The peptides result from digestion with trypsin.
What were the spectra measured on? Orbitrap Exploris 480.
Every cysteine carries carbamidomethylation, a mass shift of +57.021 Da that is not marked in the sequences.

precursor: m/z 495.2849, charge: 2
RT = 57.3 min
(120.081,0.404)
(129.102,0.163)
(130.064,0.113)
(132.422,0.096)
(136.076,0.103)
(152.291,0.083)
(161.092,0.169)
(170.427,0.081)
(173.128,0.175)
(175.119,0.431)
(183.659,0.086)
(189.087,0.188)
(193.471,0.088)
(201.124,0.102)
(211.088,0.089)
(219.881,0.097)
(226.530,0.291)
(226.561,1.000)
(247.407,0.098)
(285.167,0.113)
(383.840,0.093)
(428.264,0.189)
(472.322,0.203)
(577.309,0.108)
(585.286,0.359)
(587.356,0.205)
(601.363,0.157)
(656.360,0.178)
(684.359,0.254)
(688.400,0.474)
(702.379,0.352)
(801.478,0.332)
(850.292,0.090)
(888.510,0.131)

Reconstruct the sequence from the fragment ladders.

The precursor, m/z 495.2849 with charge state 2+, has neutral mass 988.555 Da.

y ladder as read from the C-terminus, with water plus a proton (19.018) as the base:
y1 175.119: +156.101 = R
y 472.322: +297.203 = unidentified residues
y 601.363: +129.041 = E
y 688.400: +87.037 = S
y 801.478: +113.078 = L/I
y 888.510: +87.032 = S
MH+ minus the last y ion: 101.05 = T

Putting the steps together: TSLSE[297.203 Da]R. This is not a full sequence. Any L could be I.

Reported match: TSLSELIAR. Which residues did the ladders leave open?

297.203 Da is LIA, whose residues add up to 297.205.
Total: 988.555 Da calculated, 988.555 Da from the precursor.

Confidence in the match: very strong
Peak labels: 161.092 is a2, 175.119 is y1, 189.087 is b2, 472.322 is y4, 601.363 is y5, 688.400 is y6, 801.478 is y7, 888.510 is y8